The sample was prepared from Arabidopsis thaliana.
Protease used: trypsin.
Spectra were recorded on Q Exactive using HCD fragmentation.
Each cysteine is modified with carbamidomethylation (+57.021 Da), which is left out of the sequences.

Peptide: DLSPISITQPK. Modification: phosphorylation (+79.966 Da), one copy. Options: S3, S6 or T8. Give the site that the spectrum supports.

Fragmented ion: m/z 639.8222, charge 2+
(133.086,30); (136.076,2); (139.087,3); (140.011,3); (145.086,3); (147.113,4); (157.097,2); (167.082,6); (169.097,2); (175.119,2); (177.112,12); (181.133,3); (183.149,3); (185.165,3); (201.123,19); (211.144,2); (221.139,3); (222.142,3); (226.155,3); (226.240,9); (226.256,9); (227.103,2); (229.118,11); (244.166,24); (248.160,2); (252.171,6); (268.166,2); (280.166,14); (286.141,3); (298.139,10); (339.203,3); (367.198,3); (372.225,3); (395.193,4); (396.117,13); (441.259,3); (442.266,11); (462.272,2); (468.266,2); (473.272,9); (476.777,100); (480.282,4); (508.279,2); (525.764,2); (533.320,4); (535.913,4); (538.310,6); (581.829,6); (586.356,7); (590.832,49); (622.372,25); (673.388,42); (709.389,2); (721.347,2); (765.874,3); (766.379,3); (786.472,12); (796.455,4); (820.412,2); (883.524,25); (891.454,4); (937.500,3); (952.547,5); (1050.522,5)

Supporting ion data: b3 at 396.117, y6 at 673.388 and y8 at 883.524. Fit: S3, not S6. The site that agrees with b3 at 396.117, y6 at 673.388 and y8 at 883.524 is S3 and not T8. The peptide is DLS[Phospho]PISITQPK; the site is S3.

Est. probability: 99%
Fragment ions: 476.777 y9-H3PO4++, 590.832 p-H3PO4++, 673.388 y6, 883.524 y8, 244.166 y2, 201.123 a2, 396.117 b3, 786.472 y7, 442.266 y8++, 229.118 b2, 298.139 b3-H3PO4, 473.272 y4, 586.356 y5, 1050.522 y9, 952.547 y9-H3PO4, 147.113 y1, 395.193 b4-H3PO4, 533.320 y10-H3PO4++, 183.149 PI-CO internal, 226.155 y2-H2O, 372.225 y3, 937.500 b9-H3PO4, 508.279 b5-H3PO4, 525.764 y9++, 211.144 PI internal